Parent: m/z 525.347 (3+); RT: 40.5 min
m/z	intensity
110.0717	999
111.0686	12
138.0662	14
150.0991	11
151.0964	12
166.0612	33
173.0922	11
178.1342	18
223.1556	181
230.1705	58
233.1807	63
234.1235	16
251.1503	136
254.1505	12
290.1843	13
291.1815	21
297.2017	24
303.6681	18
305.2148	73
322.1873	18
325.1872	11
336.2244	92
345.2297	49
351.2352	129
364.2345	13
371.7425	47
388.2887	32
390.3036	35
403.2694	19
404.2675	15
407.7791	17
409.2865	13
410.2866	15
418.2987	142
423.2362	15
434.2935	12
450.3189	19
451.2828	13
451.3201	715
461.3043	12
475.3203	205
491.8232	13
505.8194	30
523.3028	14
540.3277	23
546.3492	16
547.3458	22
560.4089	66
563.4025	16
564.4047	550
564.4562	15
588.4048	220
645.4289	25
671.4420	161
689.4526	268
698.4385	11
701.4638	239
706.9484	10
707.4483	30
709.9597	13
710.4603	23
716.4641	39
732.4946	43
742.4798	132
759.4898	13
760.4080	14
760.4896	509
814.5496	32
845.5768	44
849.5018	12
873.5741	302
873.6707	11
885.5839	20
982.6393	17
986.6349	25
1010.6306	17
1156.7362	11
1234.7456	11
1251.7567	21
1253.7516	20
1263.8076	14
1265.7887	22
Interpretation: (tmtpro)-LGITALHIK(tmtpro), 99%
Calculated monoisotopic mass: 1573.0212 Da | Intensity explained: 83% | Cleavages seen: 8 of 8 | Protein: Small ribosomal subunit protein uS11 (RPS14, P62263) | Protein positions: 88-96 | Residues whose order the peaks leave open: none
Identified fragments: imm. H = 110.0717, y1 = 451.3201, y2 = 564.4047, b5 = 760.4896, b6 = 873.5741, b4 = 689.4526, y3 = 701.4638, b3 = 588.4048, b2 = 475.3203, int. LH-CO = 223.1556, b4-H2O = 671.4420, b1 = 418.2987, int. LH = 251.1503, b5-H2O = 742.4798, y3^2+ = 351.2352, whole tag = 305.2148, a3 = 560.4089, a6 = 845.5768, a5 = 732.4946, a1 = 390.3036, y4 = 814.5496, b7^2+ = 505.8194, y6 = 986.6349, y5 = 885.5839, int. ALH = 322.1873, a7 = 982.6393, y4^2+ = 407.7791, b7 = 1010.6306, int. TALH = 423.2362, int. LHI = 364.2345, y1-NH3 = 434.2935, int. TA = 173.0922, y8 = 1156.7362

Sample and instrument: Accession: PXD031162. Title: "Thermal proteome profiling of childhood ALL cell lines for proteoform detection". Source species: Homo sapiens. Cells heated 3 min at 8 temperatures (41–63 °C), freeze-thaw lysis, soluble fraction digested with Lys-C/trypsin, TMTpro 16-plex labeled (two cell lines per set), HiRIEF fractionation (pI 3-10), nanoLC C18 on Q Exactive HF, DDA top5 HCD. Experimental condition: material: cells; health: childhood B cell precursor acute lymphoblastic leukemia; extract: soluble protein after heat treatment; fraction: 56. Proteins were proteolysed with trypsin. Instrument used: Q Exactive HF. Fragmentation used: HCD.